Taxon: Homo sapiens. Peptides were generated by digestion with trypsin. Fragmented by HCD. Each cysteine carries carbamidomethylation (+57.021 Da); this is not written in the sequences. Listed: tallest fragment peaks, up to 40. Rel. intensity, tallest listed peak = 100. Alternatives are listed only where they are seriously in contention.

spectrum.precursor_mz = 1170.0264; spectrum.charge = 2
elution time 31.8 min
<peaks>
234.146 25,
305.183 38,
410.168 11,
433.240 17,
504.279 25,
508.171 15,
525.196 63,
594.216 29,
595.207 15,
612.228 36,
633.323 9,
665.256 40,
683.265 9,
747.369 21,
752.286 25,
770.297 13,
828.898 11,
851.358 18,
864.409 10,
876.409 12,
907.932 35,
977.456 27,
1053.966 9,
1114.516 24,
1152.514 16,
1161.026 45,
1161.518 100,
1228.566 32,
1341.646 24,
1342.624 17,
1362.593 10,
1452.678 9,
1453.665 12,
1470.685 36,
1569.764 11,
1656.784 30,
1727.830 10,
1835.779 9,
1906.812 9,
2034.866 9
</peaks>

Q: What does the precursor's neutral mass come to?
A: Mass (neutral) 2338.038 Da, computed as (m/z − 1.00728) × 2.

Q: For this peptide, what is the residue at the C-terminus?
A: Lysine, K.

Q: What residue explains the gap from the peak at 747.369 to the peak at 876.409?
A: The separation is 129.040, consistent with glutamate (E) at residue mass 129.043.

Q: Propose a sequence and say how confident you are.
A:
1) [Gln->pyro-Glu]-QPSNDSASVELNHTENEAQASK 0.99

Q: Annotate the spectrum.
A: 234.15 y2, 305.18 y3, 433.24 y4, 504.28 y5, 633.32 y6, 747.37 y7, 876.41 y8, 977.46 y9, 1114.52 y10, 1228.57 y11, 1341.65 y12, 1470.69 y13, 1569.76 y14, 1656.78 y15, 828.90 y15²⁺, 1727.83 y16, 864.41 y16²⁺, 907.93 y17²⁺, 410.17 b4, 525.20 b5, 612.23 b6, 683.27 b7, 770.30 b8, 1362.59 b13, 1835.78 b17, 1906.81 b18, 2034.87 b19, 1452.68 y13-H2O, 1453.67 y13-NH3, 508.17 b5-NH3, 594.22 b6-H2O, 595.21 b6-NH3, 665.26 b7-H2O, 752.29 b8-H2O, 851.36 b9-H2O, 1161.03 prec-H2O²⁺, 1161.52 prec-NH3²⁺